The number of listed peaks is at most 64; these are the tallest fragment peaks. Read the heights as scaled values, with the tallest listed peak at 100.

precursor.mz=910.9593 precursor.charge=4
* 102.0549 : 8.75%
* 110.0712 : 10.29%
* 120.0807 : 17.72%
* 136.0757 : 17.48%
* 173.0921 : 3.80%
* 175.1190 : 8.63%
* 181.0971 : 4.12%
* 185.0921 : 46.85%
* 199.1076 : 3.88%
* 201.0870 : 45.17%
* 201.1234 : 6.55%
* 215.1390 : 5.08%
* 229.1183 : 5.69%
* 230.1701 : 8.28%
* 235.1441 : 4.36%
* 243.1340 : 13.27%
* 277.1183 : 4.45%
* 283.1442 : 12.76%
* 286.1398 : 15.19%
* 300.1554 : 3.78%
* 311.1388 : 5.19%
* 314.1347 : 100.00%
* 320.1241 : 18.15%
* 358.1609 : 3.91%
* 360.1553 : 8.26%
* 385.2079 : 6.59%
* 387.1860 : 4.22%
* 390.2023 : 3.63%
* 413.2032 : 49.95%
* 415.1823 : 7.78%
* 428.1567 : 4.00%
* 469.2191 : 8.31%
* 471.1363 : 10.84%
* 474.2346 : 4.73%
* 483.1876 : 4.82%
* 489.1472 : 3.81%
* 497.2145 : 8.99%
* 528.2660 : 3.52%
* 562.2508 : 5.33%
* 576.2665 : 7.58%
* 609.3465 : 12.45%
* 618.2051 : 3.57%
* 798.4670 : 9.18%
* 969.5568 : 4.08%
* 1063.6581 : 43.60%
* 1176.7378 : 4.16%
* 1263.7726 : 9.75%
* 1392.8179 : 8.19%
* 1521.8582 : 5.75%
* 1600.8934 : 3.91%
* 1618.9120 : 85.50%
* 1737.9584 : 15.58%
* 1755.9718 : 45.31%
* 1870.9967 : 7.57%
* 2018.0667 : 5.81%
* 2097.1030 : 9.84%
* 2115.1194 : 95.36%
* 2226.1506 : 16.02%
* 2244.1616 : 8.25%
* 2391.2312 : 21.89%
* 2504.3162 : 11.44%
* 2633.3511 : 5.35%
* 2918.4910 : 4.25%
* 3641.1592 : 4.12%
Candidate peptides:
1. (+42.01)-AAEVYFGDLELFEPFDHPEESIPK(+229.16)PVHTR 99%
Calculated mass: 3639.8089 Da
Error: -0.2 ppm
Intensity explained: 92%
Bonds covered: 21 of 28
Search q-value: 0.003
Taxon: Homo sapiens
Measured neutral mass: 3639.808 Da
Residues whose order the peaks leave open: A1-A2, G7-L9, P23-K24, P25-T28
Peak annotations: 314.1347 (b(3)) | 2115.1194 (y(16)) | 1618.9120 (y(12)) | 413.2032 (b(4)) | 185.0921 (b(2)) | 1755.9718 (y(13)) | 201.0870 (internal AE) | 1063.6581 (y(7)) | 2391.2312 (y(18)) | 320.1241 (internal FGD) | 120.0807 (imm. F) | 136.0757 (imm. Y) | 2226.1506 (y(17)-H2O) | 1737.9584 (y(13)-H2O) | 286.1398 (a(3)) | 243.1340 (internal LE) | 283.1442 (internal YF-CO) | 609.3465 (y(5)) | 2504.3162 (y(19)) | 110.0712 (imm. H) | 2097.1030 (y(16)-H2O) | 1263.7726 (y(9)) | 497.2145 (internal PFDH) | 102.0549 (imm. E) | 175.1190 (y(1)) | 230.1701 (tag ion) | 360.1553 (internal PFD) | 2244.1616 (y(17)) | 1392.8179 (y(10)) | 415.1823 (internal GDLE) | 576.2665 (b(5)) | 1870.9967 (y(14)) | 385.2079 (a(4)) | 201.1234 (internal SI) | 2018.0667 (y(15)) | 1521.8582 (y(11)) | 229.1183 (internal EV) | 2633.3511 (y(20)) | 311.1388 (internal YF) | 215.1390 (internal LE-CO) | 483.1876 (internal YFGD) | 277.1183 (internal FE) | 2918.4910 (y(23)) | 1176.7378 (y(8)) | 358.1609 (internal DLE) | 1600.8934 (y(12)-H2O) | 173.0921 (internal AE-CO) | 300.1554 (internal AEV) | 390.2023 (internal ELF)

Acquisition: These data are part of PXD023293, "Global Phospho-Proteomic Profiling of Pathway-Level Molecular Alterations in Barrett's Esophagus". organism=Homo sapiens. Recorded for this sample: material: esophageal biopsy; multiplexed: Barrett's esophagus, paired adjacent normal and non-Barrett's control biopsies. Peptides were produced with trypsin as the protease. The mass spectrometer was Q Exactive HF-X. The peak lists were processed by MaxQuant, which moves fragments of known charge to their 1+ m/z.